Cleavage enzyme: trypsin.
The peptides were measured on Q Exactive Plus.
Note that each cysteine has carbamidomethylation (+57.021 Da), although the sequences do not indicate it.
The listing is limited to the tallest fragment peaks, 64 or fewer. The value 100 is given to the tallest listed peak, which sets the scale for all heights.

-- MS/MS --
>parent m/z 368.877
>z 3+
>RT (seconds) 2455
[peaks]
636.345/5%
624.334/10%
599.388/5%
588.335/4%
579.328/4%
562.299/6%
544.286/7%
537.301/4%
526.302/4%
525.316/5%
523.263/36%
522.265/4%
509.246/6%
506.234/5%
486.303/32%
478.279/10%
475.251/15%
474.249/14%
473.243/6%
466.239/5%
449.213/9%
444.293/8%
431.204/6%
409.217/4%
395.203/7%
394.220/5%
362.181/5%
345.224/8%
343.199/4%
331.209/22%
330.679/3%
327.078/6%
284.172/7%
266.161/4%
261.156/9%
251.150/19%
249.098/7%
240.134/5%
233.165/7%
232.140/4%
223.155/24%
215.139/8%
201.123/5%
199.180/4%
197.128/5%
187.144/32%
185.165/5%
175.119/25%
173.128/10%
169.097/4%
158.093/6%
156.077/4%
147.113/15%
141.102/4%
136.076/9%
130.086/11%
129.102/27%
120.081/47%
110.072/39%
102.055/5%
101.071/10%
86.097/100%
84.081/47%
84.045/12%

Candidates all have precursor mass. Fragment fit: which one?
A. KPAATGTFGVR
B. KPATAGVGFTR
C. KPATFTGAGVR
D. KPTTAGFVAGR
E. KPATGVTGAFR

KPAATGTFGVR (A).

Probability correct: 99%
Matched peaks:
imm(K-NH3)	84.081
imm(F)	120.081
y1	175.119
y3	331.209
y4	478.279
y5-NH3	562.299
y1-NH3	158.093
y6	636.345
b6	526.302
y5	579.328